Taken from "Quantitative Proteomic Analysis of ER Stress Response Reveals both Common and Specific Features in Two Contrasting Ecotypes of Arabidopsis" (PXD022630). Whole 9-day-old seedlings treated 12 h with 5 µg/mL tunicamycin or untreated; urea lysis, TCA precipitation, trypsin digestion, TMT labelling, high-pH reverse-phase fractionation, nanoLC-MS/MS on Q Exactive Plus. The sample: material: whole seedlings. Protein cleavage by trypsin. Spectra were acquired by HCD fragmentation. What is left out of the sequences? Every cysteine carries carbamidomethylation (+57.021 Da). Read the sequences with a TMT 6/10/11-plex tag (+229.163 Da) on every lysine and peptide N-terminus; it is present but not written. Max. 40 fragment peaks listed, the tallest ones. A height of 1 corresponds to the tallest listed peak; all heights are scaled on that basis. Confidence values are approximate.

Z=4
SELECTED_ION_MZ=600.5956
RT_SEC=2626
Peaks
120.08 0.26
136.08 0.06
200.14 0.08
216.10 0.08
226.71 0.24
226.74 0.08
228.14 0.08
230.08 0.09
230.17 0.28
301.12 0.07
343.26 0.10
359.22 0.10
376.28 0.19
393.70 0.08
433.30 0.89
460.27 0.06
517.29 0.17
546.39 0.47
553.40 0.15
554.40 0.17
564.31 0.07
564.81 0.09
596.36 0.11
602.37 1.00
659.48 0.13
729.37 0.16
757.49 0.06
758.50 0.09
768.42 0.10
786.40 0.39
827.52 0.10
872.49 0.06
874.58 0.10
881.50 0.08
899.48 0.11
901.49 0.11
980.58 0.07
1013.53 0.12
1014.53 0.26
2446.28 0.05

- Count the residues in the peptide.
  The peptide has 19 residues.

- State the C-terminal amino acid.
  K, lysine.

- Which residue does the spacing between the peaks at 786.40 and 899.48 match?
  Difference 113.08, in line with leucine or isoleucine (L/I) (residue mass 113.08).

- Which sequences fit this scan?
  1. ETGPDGLNIADNVSQLIGK: 0.99

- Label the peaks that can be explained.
  y(1) 376.28
y(2) 433.30
y(3) 546.39
y(4) 659.48
y(6) 874.58
b(1) 359.22
b(2) 460.27
b(3) 517.29
b(5) 729.37
b(6) 786.40
b(7) 899.48
b(8) 1013.53
internal LN-CO 200.14
internal SQ 216.10
internal LN 228.14
internal DN 230.08
internal ADN 301.12
intact tag 230.17

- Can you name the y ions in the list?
  y1, y2, y3, y4 and y6.

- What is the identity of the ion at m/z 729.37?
  You are looking at b(5) at m/z 729.37, which corresponds to the first 5 residues (ETGPD), charge 1+.

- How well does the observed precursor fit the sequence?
  Calculated m/z: 600.5850; error: +17.6 ppm.

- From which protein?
  Cysteine synthase, mitochondrial (OASC, Q43725), residues 105 to 123 (other genes whose proteins hold it: 2).